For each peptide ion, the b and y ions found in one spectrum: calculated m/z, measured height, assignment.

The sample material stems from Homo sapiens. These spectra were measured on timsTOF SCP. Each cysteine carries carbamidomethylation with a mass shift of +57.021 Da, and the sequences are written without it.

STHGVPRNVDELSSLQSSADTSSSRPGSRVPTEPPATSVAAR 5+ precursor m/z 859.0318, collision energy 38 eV
326.146 73 b3
383.167 67 b4
435.246 79 y9(2+)
482.236 62 b5
503.294 56 y5
532.268 100 b10(2+)
579.289 48 b6
596.789 45 b11(2+)
598.817 79 y12(2+)
604.341 36 y6
653.331 52 b12(2+)
675.378 91 y7
696.847 27 b13(2+)
740.363 44 b14(2+)
772.431 43 y8
798.429 55 y16(2+)
849.433 10 b8
869.484 29 y9
904.450 56 b17(2+)
1063.528 35 b10

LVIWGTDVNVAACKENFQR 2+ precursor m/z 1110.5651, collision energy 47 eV
303.178 71 y2
450.246 90 y3
512.323 36 b4
564.289 100 y4
569.345 91 b5
670.392 97 b6
693.331 13 y5
785.419 73 b7
821.426 49 y6
884.488 30 b8
1052.494 46 y8
1097.599 73 b10
1435.711 13 y12

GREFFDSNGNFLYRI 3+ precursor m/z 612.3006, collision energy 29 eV
288.203 80 y2
451.266 100 y3
490.241 70 b4
505.720 26 b9(2+)
564.350 52 y4
637.309 56 b5
711.419 48 y5
752.336 23 b6
811.386 33 y13(2+)
825.462 45 y6
839.368 71 b7
882.483 63 y7
996.526 82 y8

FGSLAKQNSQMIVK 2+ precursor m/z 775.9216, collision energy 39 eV
246.181 100 y2
292.129 24 b3
359.265 23 y3
490.306 35 y4
604.345 26 b6
732.404 20 b7
819.439 13 y7
846.447 20 b8
933.479 4 b9
1061.537 20 b10
1075.593 26 y9

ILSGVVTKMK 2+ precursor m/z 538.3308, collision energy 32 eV
278.153 70 y2
371.229 57 b4
406.248 82 y3
507.296 13 y4
606.364 100 y5
705.433 42 y6
762.454 28 y7
849.486 39 y8
962.570 25 y9

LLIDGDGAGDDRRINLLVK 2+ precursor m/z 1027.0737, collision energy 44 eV
227.175 79 b2
455.286 64 b4
472.349 67 y4
512.308 100 b5
927.442 59 b10
1011.679 40 y8

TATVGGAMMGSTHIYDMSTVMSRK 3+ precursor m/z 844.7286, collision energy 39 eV
274.140 100 b3
373.208 9 b4
390.246 58 y3
430.230 53 b5
470.241 56 y8(2+)
487.251 60 b6
521.286 46 y4
558.288 46 b7
609.286 15 y10(2+)
620.355 90 y5
689.329 77 b8
721.403 29 y6
734.358 86 y12(2+)
739.842 64 b15(2+)
784.882 58 y13(2+)
808.435 26 y7
828.398 42 y14(2+)
856.908 62 y15(2+)
877.391 27 b10
922.429 56 y16(2+)
939.475 51 y8
987.949 46 y17(2+)
1023.467 11 y18(2+)
1051.978 52 y19(2+)
1054.502 9 y9
1080.489 28 y20(2+)
1130.023 29 y21(2+)
1217.565 42 y10

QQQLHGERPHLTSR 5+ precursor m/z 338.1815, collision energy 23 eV
262.151 74 y2
363.199 100 y3
476.283 99 y4
526.783 64 y9(2+)
613.342 53 y5
710.394 11 y6